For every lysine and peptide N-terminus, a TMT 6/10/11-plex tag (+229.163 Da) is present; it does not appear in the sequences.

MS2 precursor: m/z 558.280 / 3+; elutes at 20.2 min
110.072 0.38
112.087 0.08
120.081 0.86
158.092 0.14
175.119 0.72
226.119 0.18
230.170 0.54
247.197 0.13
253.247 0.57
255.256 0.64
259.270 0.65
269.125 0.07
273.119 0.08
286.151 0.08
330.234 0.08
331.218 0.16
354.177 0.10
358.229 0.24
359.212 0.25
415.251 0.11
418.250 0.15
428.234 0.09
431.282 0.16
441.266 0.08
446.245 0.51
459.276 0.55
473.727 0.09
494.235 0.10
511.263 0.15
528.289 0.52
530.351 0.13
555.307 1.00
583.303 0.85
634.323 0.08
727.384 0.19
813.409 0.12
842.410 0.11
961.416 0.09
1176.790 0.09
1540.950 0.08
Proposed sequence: Q(+0.98)SHFTDAQPQQR
Confidence: fairly confident
Modifications: deamidation on Q1; Elemental formula: C68[13C]4H110N21[15N]O24; Backbone bonds with an ion: 7 of 11; Protein: Cupin type-1 domain-containing protein (KIW84_055587, A0A9D4WZ10); Order taken from the database: F4-T5, A7-Q8, P9-Q11
Fragment assignments: H immonium 110.07, R-NH3 immonium 112.09, F immonium 120.08, y1-NH3 158.09, y1 175.12, internal QP 226.12, intact tag 230.17, y2-NH3 286.15, a1 331.22, internal QPQ 354.18, b1 359.21, a2 418.25, b2-H2O 428.23, b2 446.25, b6++ 473.73, y4-NH3 511.26, y4 528.29, a3 555.31, b3 583.30, y6 727.38, b5-H2O 813.41, y7 842.41

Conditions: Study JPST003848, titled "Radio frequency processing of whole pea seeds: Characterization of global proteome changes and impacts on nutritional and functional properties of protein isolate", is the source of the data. Material from Lathyrus oleraceus subsp. oleraceus was analysed. Digestion protease: trypsin. Acquired on Q Exactive.